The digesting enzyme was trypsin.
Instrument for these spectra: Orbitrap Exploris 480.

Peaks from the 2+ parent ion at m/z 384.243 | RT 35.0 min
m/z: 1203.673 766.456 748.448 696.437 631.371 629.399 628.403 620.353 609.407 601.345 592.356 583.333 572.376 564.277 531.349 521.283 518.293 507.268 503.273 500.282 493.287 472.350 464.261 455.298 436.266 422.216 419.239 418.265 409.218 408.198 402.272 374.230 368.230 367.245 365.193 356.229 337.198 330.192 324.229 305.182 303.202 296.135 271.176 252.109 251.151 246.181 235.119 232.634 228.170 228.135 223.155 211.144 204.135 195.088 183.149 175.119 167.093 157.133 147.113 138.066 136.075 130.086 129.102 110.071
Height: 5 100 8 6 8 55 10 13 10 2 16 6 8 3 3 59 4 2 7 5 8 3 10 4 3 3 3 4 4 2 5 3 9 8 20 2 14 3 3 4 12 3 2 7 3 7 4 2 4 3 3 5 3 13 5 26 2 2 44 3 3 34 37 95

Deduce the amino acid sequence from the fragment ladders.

Precursor: m/z 384.243; charge: 2+; neutral mass: 766.471 Da.

y series, reading in from the C-terminus, initial value water plus a proton (19.018):
y1 147.113: +128.095 = K
y2 246.181: +99.068 = V
y4 472.350: +226.169 = tentatively L/I + L/I
y5 609.407: +137.057 = H
y6 696.437: +87.030 = S
Subtract the last y ion from the whole peptide (MH+): 71.04 = A

b ladder as read from the N-terminus, with a proton (1.007) as the base:
b? 296.135: +295.128 = a stretch that the mass alone does not identify
b? 409.218: +113.083 = L/I
End of the b ladder to MH+ - H2O: 340.25 = a stretch that the mass alone does not identify

Between the cleavages of b 409.218 and y 246.181, by the precursor mass: 113.09 = L/I

We match the spectrum to ASHILVK, calculated mass 766.470 Da. These steps cannot tell L from I.

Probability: 0.99
Peak annotations:
| m/z | ion |
|---|---|
| 147.113 | y1 |
| 246.181 | y2 |
| 472.350 | y4 |
| 609.407 | y5 |
| 696.437 | y6 |
| 296.135 | b3 |
| 409.218 | b4 |
| 129.102 | y1-H2O |
| 130.086 | y1-NH3 |
| 228.170 | y2-H2O |
| 110.071 | immonium H |
Looks chimeric with: HGGIVGVK, charge 2, m/z 383.73; its peaks: b2 195.088, b3 252.109, y3 303.202, b4 365.193, y4 402.272, b5 464.261, b6 521.283, y6 572.376, b7 620.353, y7 629.399